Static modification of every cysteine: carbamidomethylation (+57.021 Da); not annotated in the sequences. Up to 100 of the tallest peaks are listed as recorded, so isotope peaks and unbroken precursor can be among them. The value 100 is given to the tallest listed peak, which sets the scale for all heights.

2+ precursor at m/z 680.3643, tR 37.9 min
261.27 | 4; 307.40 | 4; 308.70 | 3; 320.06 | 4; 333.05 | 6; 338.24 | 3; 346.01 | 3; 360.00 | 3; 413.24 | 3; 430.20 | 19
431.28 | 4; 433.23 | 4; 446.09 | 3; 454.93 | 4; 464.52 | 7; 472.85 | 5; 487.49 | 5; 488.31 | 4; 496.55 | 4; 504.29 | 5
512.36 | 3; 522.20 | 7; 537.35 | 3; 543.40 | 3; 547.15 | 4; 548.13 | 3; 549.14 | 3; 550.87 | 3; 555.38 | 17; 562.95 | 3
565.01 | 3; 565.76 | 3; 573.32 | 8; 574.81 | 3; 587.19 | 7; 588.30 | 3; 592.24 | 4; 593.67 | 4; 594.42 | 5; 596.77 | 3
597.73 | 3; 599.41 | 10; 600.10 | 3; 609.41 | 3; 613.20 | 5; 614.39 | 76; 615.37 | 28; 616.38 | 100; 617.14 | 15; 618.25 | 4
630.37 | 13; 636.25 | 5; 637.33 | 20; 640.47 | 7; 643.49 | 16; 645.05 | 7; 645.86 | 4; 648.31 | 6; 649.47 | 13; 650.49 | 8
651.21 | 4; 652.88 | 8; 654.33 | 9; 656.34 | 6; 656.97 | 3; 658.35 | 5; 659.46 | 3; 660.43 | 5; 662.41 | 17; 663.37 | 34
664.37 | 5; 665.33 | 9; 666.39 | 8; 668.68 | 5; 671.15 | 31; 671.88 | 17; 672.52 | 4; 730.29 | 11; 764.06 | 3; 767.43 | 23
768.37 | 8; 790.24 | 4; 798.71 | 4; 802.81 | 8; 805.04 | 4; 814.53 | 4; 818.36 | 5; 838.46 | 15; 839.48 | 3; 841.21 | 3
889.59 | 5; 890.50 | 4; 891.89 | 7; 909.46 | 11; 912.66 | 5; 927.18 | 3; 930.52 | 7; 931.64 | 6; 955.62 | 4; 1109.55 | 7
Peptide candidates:
1. SYSLAAHSLPSAR (prob. 99%)
Chemical formula: C59H94N18O19
Theoretical neutral mass: 1358.6943 Da
Bonds covered: 8 of 12
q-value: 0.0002
Measured neutral mass: 1358.714 Da
Fragment matches: 320.06 -> b3-H2O+; 413.24 -> y4-NH3+; 430.20 -> y4+; 431.28 -> y4+ 13C; 433.23 -> b4-H2O+; 504.29 -> b5-H2O+; 522.20 -> b5+; 543.40 -> y5+; 555.38 -> y11++; 630.37 -> y6+; 637.33 -> y12++; 671.15 -> precursor-H2O++; 730.29 -> b7+; 767.43 -> y7+; 768.37 -> y7+ 13C; 838.46 -> y8+; 839.48 -> y8+ 13C; 909.46 -> y9+; 930.52 -> b9+; 1109.55 -> y11+

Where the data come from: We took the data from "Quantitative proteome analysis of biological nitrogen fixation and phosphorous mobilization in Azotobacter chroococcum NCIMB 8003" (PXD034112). Sample details: organism: Azotobacter chroococcum; strain: NCIMB 8003; material: cells. Digestion was done with trypsin. Instrument = Orbitrap Fusion; fragmentation = CID. Fragment tolerance: 0.5 m/z.